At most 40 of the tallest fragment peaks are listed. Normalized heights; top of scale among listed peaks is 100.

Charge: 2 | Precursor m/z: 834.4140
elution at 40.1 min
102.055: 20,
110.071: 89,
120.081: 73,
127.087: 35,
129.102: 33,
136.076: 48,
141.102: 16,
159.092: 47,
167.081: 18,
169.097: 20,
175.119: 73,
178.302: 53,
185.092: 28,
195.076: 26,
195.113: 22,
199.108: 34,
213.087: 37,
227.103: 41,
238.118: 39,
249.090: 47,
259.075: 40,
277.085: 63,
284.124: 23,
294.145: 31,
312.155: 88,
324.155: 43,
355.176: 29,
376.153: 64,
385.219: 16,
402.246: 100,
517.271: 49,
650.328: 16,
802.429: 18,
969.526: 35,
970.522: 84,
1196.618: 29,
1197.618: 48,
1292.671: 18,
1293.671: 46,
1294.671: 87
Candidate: M[+15.9949]EVPPEPAWVNNIR
Confidence in the match: medium, 75%
Close rivals: other (very low, 25%)
What each peak is: imm. E (102.06), imm. W (159.09), y1 (175.12), b2-CH4SO (213.09), a2 (249.09), b2-H2O (259.08), b2 (277.09), b3-CH4SO (312.16), int PPE (324.16), int PAW (355.18), b3 (376.15), y3-NH3 (385.22), y3 (402.25), y8 (969.53), y11 (1292.67)

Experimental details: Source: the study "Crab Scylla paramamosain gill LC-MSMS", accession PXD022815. The material is from Scylla paramamosain. Digestion enzyme: trypsin. Fragmentation was carried out by HCD, with Orbitrap Fusion Lumos as the instrument.